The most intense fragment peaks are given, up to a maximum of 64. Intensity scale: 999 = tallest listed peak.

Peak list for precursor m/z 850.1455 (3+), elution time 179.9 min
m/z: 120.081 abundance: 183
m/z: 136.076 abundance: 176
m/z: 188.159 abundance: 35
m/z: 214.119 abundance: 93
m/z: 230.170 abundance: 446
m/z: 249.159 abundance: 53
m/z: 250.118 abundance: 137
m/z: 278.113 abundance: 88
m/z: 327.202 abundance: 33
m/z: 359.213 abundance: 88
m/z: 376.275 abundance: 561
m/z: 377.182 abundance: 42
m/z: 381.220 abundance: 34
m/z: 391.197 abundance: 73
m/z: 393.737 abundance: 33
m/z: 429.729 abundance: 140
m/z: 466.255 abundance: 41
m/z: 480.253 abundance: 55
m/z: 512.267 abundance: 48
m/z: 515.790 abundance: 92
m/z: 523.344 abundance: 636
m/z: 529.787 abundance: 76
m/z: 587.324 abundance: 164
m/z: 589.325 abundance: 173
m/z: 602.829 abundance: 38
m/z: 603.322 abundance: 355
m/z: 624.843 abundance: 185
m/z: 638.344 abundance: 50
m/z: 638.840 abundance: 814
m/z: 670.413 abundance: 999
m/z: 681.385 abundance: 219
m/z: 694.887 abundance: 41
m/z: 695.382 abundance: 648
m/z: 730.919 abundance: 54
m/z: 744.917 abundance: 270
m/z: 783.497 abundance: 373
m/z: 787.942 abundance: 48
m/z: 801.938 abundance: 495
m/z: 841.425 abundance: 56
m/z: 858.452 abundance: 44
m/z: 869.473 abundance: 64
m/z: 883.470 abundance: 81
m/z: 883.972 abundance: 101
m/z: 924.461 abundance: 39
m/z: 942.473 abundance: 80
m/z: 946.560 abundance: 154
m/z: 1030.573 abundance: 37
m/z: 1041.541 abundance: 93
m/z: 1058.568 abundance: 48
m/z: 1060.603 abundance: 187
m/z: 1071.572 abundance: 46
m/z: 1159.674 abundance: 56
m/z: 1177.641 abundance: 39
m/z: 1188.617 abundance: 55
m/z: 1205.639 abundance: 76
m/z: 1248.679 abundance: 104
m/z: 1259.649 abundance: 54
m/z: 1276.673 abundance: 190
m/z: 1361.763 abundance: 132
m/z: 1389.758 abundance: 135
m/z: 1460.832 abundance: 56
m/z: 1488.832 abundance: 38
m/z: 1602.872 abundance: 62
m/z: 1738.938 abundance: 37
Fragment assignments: y1 +K[TMT6plex] (376.275), y2 +F (523.344), y3 +F (670.413), y4 +I (783.497), y5 +Y (946.560), y6 +N (1060.603), y7 +V (1159.674), b1 +[TMT6plex]-E (359.213), b3 +LD (587.324), b5 +RD (858.452), b5²⁺ (429.729), b6²⁺ +T (480.253), b7 +V (1058.568), b7²⁺ (529.787), b8 +F (1205.639), b8²⁺ (603.322), b9 +A (1276.673), b9²⁺ (638.840), b10 +L (1389.758), b10²⁺ (695.382), b11 +V (1488.832), b11²⁺ (744.917), b12 +N (1602.872), b12²⁺ (801.938), b13²⁺ +Y (883.470), b5-NH3 (841.425), b6-NH3 (942.473), b7-NH3 (1041.541), b8-NH3 (1188.617), b9-NH3 (1259.649), a7 (1030.573), a8 (1177.641), a9 (1248.679), a10 (1361.763), a11 (1460.832), internal VN (214.119), internal NY-CO (250.118), internal NY (278.113), internal LVN (327.202), internal VNY (377.182), internal NYI (391.197), Imm-F (120.081), Imm-Y (136.076), tag ion (230.170), b13²⁺ isotope (883.972)
Proposed sequence: [TMT6plex]-ELDRDTVFALVNYIFFK[TMT6plex] (prob. 0.99)
Mass error: +0.1 ppm
Matched intensity: 87%
Backbone bonds with an ion: 14 of 16
Precursor neutral mass: 2547.415 Da
Stretches of unproven order: L2-D3, R4-D5

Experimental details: This one is from Homo sapiens. Sample conditions: material: lung tissue; clinical group: never-smoker lung adenocarcinoma without EGFR or ALK alteration; extract: tryptic peptides, high-pH reversed-phase fraction, global proteome; fraction: 3. Digestion was done with trypsin. Acquired on Q Exactive with HCD.